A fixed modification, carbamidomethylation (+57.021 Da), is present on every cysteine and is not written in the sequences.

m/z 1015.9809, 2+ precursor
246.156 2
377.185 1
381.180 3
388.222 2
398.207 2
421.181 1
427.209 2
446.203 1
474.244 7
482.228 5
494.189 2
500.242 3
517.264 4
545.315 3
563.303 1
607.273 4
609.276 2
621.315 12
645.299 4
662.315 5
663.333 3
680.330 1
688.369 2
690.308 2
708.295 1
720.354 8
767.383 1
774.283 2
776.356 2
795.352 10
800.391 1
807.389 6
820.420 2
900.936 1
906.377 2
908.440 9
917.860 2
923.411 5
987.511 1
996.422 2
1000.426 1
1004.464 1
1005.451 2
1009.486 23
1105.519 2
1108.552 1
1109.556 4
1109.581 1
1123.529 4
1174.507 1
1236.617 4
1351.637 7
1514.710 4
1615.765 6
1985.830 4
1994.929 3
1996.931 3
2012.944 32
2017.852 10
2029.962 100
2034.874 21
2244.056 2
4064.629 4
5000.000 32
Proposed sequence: QSSITYDQVTTWFNNAR
Estimated confidence: near certain
Modifications: none
Formula: C89H131N25O30
Precursor mass error: -1.0 ppm
Explained intensity: 30%
Bonds covered: 11 of 16
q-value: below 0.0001
Measured neutral mass: 2029.947 Da
Order taken from the database: Q1-I4, A16-R17
Assigned peaks:
246.156 2 y2
377.185 1 none
381.180 3 none
388.222 2 none
398.207 2 b4-H2O
421.181 1 none
427.209 2 none
446.203 1 none
474.244 7 y4
482.228 5 none
494.189 2 none
500.242 3 b5-NH3
517.264 4 b5
545.315 3 none
563.303 1 none
607.273 4 none
609.276 2 none
621.315 12 y5
645.299 4 none
662.315 5 b6-H2O
663.333 3 none
680.330 1 b6
688.369 2 none
690.308 2 none
708.295 1 none
720.354 8 none
767.383 1 none
774.283 2 none
776.356 2 none
795.352 10 b7
800.391 1 none
807.389 6 y6
820.420 2 none
900.936 1 none
906.377 2 b8-NH3
908.440 9 y7
917.860 2 none
923.411 5 b8
987.511 1 none
996.422 2 none
1000.426 1 none
1004.464 1 b9-H2O
1005.451 2 b9-NH3
1009.486 23 y8
1105.519 2 b10-H2O
1108.552 1 y9
1109.556 4 none
1109.581 1 none
1123.529 4 b10
1174.507 1 none
1236.617 4 y10
1351.637 7 y11
1514.710 4 y12
1615.765 6 y13
1985.830 4 none
1994.929 3 none
1996.931 3 none
2012.944 32 none
2017.852 10 none
2029.962 100 none
2034.874 21 none
2244.056 2 none
4064.629 4 none
5000.000 32 none

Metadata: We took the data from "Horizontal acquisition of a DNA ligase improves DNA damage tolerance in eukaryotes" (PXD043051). The analysed material came from Adineta vaga. Sample conditions: material: whole animal soluble protein extract. Protein cleavage by trypsin. Acquired on timsTOF Pro.